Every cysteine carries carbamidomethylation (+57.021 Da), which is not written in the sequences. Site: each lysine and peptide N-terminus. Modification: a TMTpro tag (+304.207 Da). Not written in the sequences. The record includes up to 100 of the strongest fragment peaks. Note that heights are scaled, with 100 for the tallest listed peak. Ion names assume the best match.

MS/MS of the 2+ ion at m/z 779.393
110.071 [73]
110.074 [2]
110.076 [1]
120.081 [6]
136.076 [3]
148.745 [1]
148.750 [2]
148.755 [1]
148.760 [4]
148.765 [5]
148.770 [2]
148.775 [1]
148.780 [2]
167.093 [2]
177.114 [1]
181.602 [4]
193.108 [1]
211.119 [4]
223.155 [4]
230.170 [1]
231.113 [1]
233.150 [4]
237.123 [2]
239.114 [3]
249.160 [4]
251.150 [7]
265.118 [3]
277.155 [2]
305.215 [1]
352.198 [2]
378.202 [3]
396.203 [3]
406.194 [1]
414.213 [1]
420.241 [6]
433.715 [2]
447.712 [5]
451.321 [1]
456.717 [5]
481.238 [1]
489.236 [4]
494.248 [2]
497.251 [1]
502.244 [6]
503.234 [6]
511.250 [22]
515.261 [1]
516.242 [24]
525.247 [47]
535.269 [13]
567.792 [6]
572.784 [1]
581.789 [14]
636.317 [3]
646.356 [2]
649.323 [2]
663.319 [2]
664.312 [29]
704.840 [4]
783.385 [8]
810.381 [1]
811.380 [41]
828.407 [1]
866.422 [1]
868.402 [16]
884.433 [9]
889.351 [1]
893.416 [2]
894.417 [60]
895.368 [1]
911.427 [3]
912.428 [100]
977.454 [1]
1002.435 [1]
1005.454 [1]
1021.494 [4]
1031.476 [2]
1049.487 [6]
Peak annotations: 110.071 is immonium H; 120.081 is immonium F; 136.076 is immonium Y; 211.119 is int TH-28; 223.155 is int HL-28; 233.150 is y2; 237.123 is int YT-28; 239.114 is int TH; 249.160 is int LY-28; 251.150 is int HL; 265.118 is int YT; 277.155 is int LY; 305.215 is whole tag; 352.198 is int THL; 378.202 is y3-18; 414.213 is int HLY; 420.241 is b1; 515.261 is int THLY; 516.242 is b6-18^2; 525.247 is b6^2; 535.269 is b2; 572.784 is b7-18^2; 581.789 is b7^2; 636.317 is a3; 646.356 is y5; 663.319 is b8^2; 664.312 is b3; 704.840 is b9-18^2; 783.385 is a4; 811.380 is b4; 884.433 is a5; 894.417 is b5-18; 912.428 is b5; 1021.494 is a6; 1031.476 is b6-18; 1049.487 is b6
Ranked matches:
#1 DDEFTHLYTL, 99%
PTMs: only the fixed ones
Formula: C65[13C]7H105N13[15N]2O23
Explained intensity: 80%
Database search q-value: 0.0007
Source protein: Calreticulin (Calr, P14211)
Species: Mus musculus
Neutral mass: 1556.771 Da

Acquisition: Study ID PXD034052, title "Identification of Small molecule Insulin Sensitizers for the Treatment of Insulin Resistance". Sample: Mus musculus. Enzymatic digestion was performed using trypsin. Recorded with HCD fragmentation (instrument: Orbitrap Eclipse).